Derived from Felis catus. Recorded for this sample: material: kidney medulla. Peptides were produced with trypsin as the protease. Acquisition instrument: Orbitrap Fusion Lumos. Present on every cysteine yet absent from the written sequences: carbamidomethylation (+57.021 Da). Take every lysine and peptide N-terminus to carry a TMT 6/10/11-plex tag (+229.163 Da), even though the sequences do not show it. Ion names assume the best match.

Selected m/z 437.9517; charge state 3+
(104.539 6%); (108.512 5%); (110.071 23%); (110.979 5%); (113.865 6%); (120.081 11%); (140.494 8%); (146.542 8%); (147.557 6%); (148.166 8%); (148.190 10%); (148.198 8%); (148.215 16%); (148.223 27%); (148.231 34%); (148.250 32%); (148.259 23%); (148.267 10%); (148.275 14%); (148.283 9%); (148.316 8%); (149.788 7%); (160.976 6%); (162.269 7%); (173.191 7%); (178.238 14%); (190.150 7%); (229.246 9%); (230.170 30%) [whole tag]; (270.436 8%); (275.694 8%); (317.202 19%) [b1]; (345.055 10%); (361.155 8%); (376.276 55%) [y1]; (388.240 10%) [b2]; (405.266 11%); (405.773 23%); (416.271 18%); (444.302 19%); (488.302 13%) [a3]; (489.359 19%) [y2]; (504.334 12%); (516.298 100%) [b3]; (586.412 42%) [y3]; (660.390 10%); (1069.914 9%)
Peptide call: SAQPLPLK
Posterior probability: 98%
Next best: nothing close
Formula: C55[13C]8H108N12[15N]2O15
Calculated mass: 1310.8328 Da
Precursor mass error: +0.4 ppm
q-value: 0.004
From protein: SAP domain-containing protein (ACIN1, A0ABI7XFZ2)
Location: 527-534
Protein's organism: Felis catus
Observed mass: 1310.833 Da
Residues whose order the peaks leave open: P4-L5